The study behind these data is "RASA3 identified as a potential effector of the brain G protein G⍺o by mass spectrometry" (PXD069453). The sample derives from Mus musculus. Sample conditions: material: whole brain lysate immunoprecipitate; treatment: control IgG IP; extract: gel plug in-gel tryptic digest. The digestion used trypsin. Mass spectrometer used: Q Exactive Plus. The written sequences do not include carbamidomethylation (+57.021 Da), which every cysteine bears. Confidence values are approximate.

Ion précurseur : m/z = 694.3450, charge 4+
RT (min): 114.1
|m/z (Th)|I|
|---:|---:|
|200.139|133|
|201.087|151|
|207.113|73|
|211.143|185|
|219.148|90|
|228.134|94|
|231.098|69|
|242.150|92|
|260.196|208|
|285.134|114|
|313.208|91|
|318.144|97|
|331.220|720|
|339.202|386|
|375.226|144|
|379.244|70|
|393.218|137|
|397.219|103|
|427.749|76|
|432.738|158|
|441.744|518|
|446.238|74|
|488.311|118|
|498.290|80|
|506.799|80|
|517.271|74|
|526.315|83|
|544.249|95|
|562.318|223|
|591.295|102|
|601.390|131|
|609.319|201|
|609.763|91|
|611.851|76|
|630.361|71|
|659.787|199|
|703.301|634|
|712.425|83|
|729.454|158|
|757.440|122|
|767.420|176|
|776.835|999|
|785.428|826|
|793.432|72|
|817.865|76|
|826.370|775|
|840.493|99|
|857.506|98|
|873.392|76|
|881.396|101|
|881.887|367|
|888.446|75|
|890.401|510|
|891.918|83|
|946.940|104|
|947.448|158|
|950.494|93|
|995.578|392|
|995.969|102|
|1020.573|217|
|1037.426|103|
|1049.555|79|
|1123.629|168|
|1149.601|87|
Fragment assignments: y2 (331.220), y4 (609.319), y6 3+ (285.134), y10 2+ (659.787), y11 2+ (703.301), y12 2+ (776.835), y13 2+ (826.370), y14 2+ (890.401), y15 2+ (946.940), b3 (379.244), b4 (526.315), b7 (785.428), b7 2+ (393.218), b8 2+ (441.744), b9 (995.578), b9 2+ (498.290), b10 (1123.629), b10 2+ (562.318), b11 2+ (611.851), y2-H2O (313.208), y4-H2O (591.295), y8-NH3 (1037.426), y13-NH3 2+ (817.865), y14-H2O 2+ (881.396), y14-NH3 2+ (881.887), b7-H2O (767.420), b8-H2O 2+ (432.738), a7 (757.440), internal-QV-CO (200.139), internal-PI (211.143), internal-QV (228.134), internal-IQ (242.150), internal-PIQ (339.202), y15 2+ M+1 (947.448)
Peptide call: KIHFSTAPIQVFSTYSNEDYDRR
Conf.: 99%
Elemental formula: C124H184N34O39
Calculated mass: 2773.3460 Da
Error: +1.8 ppm
Bonds covered: 12 of 22
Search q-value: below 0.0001
Species: Mus musculus
Residues the ladder does not order: K1-H3, S5-A7, T14-N17, E18-D19, Y20-D21